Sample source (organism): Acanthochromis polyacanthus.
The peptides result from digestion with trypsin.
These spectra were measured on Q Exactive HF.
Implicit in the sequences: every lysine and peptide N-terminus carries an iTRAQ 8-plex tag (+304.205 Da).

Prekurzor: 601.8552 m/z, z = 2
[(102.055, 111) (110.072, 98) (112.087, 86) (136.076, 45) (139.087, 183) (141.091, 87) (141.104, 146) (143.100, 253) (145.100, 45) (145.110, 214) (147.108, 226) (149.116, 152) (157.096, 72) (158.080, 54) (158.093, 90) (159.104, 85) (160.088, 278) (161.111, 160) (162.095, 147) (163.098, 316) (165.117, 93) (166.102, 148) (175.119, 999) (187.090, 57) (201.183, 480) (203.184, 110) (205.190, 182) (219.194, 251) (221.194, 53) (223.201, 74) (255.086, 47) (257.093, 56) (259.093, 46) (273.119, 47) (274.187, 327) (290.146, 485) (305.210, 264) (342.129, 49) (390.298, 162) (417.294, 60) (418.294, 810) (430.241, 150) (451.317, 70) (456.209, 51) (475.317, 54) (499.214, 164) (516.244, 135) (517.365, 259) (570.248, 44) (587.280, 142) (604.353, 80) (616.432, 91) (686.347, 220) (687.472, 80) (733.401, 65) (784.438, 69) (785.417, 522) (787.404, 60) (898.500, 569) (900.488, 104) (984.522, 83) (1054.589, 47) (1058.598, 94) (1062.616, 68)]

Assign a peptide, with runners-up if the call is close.
IVVAPEDR - very high

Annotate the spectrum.
102.055: Imm-E, 112.087: Imm-R-NH3, 158.093: y1-NH3, 175.119: y1, 273.119: y2-NH3, 290.146: y2, 305.210: cleaved tag, 342.129: PED internal, 390.298: a1, 418.294: b1, 499.214: y4-NH3, 516.244: y4, 517.365: b2, 570.248: y5-NH3, 587.280: y5, 616.432: b3, 686.347: y6, 687.472: b4, 785.417: y7

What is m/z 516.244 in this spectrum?
m/z 516.244 is labelled y4, which refers to the last 4 residues (PEDR), charge 1+.